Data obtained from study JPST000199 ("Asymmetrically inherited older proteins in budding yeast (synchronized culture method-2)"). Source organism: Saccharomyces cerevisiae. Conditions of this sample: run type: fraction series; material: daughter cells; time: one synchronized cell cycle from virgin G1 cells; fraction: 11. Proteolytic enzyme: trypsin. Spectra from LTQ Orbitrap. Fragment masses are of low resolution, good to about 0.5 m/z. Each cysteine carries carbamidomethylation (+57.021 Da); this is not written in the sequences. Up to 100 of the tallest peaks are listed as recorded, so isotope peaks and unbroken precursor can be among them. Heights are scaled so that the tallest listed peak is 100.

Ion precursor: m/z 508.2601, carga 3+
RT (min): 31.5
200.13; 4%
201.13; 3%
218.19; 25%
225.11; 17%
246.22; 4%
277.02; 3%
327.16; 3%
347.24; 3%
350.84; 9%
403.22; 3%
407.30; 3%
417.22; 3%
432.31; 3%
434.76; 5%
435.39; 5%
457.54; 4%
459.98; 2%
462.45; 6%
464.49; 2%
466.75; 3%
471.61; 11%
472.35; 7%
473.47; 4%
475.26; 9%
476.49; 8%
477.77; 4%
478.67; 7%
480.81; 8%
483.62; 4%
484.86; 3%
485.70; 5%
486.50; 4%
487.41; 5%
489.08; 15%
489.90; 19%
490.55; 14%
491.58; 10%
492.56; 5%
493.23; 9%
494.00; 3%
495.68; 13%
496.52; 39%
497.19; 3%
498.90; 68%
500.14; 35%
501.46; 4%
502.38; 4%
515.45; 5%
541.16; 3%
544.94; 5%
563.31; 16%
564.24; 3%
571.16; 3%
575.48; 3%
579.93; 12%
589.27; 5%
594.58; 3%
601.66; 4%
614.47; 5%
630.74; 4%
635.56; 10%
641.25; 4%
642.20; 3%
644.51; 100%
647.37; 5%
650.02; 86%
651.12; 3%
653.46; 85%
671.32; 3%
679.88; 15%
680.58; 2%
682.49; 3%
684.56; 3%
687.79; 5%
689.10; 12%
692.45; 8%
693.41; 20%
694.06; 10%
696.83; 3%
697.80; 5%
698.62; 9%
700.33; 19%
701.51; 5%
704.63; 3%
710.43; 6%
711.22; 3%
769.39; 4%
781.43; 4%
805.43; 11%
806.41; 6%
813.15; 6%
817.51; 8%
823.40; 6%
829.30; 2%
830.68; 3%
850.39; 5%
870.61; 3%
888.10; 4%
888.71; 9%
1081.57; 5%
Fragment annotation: b11-18^2 at 644.51; y11^2 at 650.02; b11^2 at 653.46; y2 at 218.19; y12^2 at 693.41; y6 at 700.33; b2 at 225.11; y5 at 563.31; b12-18^2 at 679.88; b12^2 at 689.10; b10-18^2 at 579.93; y8^2 or b8-18^2 at 471.61; b7-18 at 805.43; y6^2 at 350.84; b7 at 823.40; b7-18 iso1 at 806.41; b6 at 710.43; b4 at 435.39; y6 iso1 at 701.51; y3 at 347.24
Call: HSPIFQIHSEEAK, probability 0.99
Chemical formula: C68H103N19O21
Monoisotopic mass: 1521.7576 Da
Precursor mass error: +0.6 ppm
Share of listed intensity explained: 47%
Backbone bonds with an ion: 9 of 12
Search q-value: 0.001
Taxon: Saccharomyces cerevisiae